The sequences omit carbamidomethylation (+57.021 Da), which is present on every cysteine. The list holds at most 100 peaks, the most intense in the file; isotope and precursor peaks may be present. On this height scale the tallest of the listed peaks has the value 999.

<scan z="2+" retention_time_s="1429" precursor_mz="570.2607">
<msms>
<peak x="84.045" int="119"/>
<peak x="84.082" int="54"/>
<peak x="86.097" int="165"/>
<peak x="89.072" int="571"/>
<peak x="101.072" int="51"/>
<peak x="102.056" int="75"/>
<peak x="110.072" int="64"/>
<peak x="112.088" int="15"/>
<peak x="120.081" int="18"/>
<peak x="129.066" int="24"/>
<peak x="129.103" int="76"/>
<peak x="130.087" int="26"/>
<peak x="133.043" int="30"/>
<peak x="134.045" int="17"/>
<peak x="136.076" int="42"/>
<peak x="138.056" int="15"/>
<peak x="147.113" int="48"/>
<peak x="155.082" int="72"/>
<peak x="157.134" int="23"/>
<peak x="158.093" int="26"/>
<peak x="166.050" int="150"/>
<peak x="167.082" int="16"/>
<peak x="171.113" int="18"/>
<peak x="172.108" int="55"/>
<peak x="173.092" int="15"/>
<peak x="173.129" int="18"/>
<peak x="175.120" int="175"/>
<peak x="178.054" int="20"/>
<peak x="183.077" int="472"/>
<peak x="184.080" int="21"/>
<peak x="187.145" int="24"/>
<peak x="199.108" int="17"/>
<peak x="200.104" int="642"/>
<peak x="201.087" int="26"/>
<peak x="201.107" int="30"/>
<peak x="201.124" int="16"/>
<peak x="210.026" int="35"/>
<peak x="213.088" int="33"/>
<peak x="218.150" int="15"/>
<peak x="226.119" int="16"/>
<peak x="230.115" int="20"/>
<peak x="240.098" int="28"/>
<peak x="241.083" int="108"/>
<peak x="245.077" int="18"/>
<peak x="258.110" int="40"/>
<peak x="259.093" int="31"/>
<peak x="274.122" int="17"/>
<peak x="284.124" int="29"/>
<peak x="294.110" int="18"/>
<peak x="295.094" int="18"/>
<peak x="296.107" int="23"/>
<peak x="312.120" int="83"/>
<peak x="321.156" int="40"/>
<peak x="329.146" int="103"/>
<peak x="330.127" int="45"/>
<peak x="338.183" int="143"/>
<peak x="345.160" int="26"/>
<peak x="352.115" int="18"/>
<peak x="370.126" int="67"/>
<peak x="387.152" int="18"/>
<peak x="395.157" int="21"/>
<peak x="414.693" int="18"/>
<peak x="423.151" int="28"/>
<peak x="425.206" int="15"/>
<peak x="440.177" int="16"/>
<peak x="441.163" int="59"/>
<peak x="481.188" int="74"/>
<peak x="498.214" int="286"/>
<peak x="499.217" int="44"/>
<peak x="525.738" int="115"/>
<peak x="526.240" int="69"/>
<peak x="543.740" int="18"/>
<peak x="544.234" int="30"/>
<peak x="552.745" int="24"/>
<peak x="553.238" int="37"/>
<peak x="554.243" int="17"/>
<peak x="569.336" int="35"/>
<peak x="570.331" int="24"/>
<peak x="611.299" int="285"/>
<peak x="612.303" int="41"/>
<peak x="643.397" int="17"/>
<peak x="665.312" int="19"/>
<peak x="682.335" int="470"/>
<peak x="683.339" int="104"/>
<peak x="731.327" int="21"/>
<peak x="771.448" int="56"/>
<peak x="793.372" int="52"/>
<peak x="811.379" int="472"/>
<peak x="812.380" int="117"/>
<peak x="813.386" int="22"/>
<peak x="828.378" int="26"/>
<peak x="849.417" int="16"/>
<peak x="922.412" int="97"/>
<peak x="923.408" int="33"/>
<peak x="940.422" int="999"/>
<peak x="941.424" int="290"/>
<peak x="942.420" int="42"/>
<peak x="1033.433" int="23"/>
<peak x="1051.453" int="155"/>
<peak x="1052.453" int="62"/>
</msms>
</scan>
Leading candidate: AQEEALCYR [0.99]
Mods: only the fixed ones
Molecular formula: C47H74N14O17S
Mass error: -0.8 ppm
Bond coverage: 7 of 8
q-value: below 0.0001
Protein match: Microbial-type PARG catalytic domain-containing protein (FUG_LOCUS477353, A0A2H3H0W6)
Explained peaks: y(7) = 940.42, b(2) = 200.10, b(2)-NH3 = 183.08, y(6) = 811.38, y(5) = 682.34, y(7) 13C = 941.42, y(3) = 498.21, y(4) = 611.30, y(1) = 175.12, L/I immonium = 86.10, y(8)-NH3 = 1051.45, y(2) = 338.18, E-H2O immonium = 84.05, y(6) 13C = 812.38, y(8)-H2O++ = 525.74, internal-EE-H2O = 241.08, y(5) 13C = 683.34, b(3) = 329.15, y(7)-H2O = 922.41, b(3)-NH3 = 312.12, E immonium = 102.06, y(3)-NH3 = 481.19, y(8)-H2O++ 13C = 526.24, y(8)-NH3 13C = 1052.45, b(4)-NH3 = 441.16, a(2) = 172.11, y(6)-H2O = 793.37, Q immonium = 101.07, y(3) 13C = 499.22, y(7) 13C2 = 942.42, Y immonium = 136.08, y(4) 13C = 612.30, internal-QE = 258.11, y(2)-NH3 = 321.16, y(7)-H2O 13C = 923.41, internal-EE = 259.09, C(cam) immonium = 133.04, b(2) 13C = 201.11, internal-QE-H2O = 240.10, y(1)-NH3 = 158.09, internal-EA = 201.09, internal-ALC = 345.16, y(6) 13C2 = 813.39, b(2)-NH3 13C = 184.08, internal-QE-CO = 230.12, y(5)-NH3 = 665.31, internal-QEE = 387.15, internal-LC = 274.12, b(4)-H2O = 440.18, R-NH3 immonium = 112.09, internal-EA-CO = 173.09

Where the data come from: The sample was prepared from Fusarium graminearum. Recorded for this sample: extract: stress granule-enriched fraction. Proteolytic enzyme: trypsin. Mass spectrometer: Q Exactive.